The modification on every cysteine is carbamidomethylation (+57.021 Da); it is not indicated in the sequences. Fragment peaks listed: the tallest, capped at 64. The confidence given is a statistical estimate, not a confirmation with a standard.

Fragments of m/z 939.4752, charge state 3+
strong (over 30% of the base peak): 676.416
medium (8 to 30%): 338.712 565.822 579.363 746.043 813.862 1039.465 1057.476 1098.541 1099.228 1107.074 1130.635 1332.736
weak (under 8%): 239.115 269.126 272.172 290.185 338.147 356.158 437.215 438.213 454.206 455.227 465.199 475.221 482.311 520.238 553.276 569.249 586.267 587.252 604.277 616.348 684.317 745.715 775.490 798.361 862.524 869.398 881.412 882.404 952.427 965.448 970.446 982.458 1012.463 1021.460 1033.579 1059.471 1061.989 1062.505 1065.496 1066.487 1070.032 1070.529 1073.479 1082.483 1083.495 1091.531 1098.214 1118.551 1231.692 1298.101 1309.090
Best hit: VMNATSPPAGSNGNSVTTPGNSVPPPLPR
Match probability: 90%
Next best: none found
Modifications: none
Theoretical neutral mass: 2815.3923 Da
Mass error: +4.1 ppm
Backbone bonds with an ion: 11 of 28
Protein match: WD repeat-containing protein 20 (WDR20, Q8TBZ3)
Residues: 403-431
Protein's organism: Homo sapiens
Assigned peaks:
676.416 → y6
1130.635 → y11
338.712 → y6++
1107.074 → y23++
565.822 → y11++
579.363 → y5
1332.736 → y13
269.126 → internal-PGN
775.490 → y7
586.267 → b6-H2O
482.311 → y4
455.227 → internal-PGNSV
290.185 → y5++
272.172 → y2
604.277 → b6
1231.692 → y12
616.348 → y12++
862.524 → y8
356.158 → internal-PGNS
587.252 → b6-NH3
1033.579 → y10

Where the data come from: Taxon: Homo sapiens. Fragmentation technique: HCD.